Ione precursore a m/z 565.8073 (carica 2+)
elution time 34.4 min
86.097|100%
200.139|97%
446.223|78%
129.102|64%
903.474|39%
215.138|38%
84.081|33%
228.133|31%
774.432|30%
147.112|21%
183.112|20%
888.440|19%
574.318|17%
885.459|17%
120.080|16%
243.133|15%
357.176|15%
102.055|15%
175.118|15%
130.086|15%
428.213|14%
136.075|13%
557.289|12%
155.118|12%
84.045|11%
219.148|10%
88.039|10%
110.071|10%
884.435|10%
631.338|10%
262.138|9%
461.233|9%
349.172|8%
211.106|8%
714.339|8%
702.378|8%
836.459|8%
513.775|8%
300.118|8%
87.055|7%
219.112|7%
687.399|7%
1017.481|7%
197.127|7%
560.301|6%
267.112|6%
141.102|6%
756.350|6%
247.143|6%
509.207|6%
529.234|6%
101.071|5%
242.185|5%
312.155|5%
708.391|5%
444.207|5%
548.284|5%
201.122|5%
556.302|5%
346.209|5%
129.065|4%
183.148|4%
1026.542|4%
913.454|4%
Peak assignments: y_1 at 147.112, y_3 at 346.209, y_5 at 574.318, y_6 at 687.399, y_7 at 774.432, b_3 at 357.176, b_4 at 444.207, b_5 at 557.289, b_8 at 913.454, y_1-18 at 129.102, y_1-17 at 130.086, y_2-18 at 200.139, y_2-17 at 201.122, y_5-18 at 556.302, a_1 at 102.055, a_8 at 885.459, int. EVQA at 428.213, immonium E-18 at 84.045, immonium K-17 at 84.081, immonium L/I at 86.097, immonium Q at 101.071
Best candidate: EQVSLEVQAK (tentative, 60%); EVQSLEVQAK (doubtful, 35%)
Likely co-fragmented peptide: IEGEAAVDQAK (2+, m/z 565.79): b_2 at 243.133, y_4 at 461.233, y_5 at 560.301, y_6 at 631.338, y_7 at 702.378, y_9 at 888.440, y_10 at 1017.481

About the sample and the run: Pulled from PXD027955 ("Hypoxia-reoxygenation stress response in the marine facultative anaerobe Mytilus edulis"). The sample originates from Mytilus edulis. Experimental condition: material: digestive gland mitochondria; extract: phosphoprotein enrichment; treatment: hypoxia-reoxygenation (10 min anoxia, 15 min reoxygenation). Digestion enzyme: trypsin. The experiment used Q Exactive as its mass spectrometer.